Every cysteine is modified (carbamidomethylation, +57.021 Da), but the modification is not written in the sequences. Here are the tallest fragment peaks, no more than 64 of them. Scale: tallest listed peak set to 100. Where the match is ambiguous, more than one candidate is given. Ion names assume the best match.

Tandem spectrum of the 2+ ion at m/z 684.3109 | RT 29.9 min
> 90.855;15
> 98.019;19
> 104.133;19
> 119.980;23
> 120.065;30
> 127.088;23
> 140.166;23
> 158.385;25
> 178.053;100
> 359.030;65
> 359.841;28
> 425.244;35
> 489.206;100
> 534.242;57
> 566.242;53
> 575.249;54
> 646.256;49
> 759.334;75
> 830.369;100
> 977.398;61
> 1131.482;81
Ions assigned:
- 120.07: y1 +T
- 759.33: b6
- 830.37: b7 +A
- 977.40: b8 +M(ox)
- 489.21: b8++
- 575.25: b10++ +AT
- 1131.48: b10-H2O
- 566.24: b10-H2O++
Putative peptide: YSHEEIAM(ox)ATVT
Match probability: 99%
Modifications: oxidation on M8 | Calculated monoisotopic mass: 1366.6075 Da | Precursor error: -0.2 ppm | Share of listed intensity explained: 54% | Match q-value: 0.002 | Precursor neutral mass: 1366.607 Da | Order not fixed by the main ion series: Y1-I6, A9-T10

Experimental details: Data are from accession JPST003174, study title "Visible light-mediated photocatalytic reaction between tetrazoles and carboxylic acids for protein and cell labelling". Conditions of this sample: material: aldolase protein. Protease used: trypsin. Fragmentation method: HCD.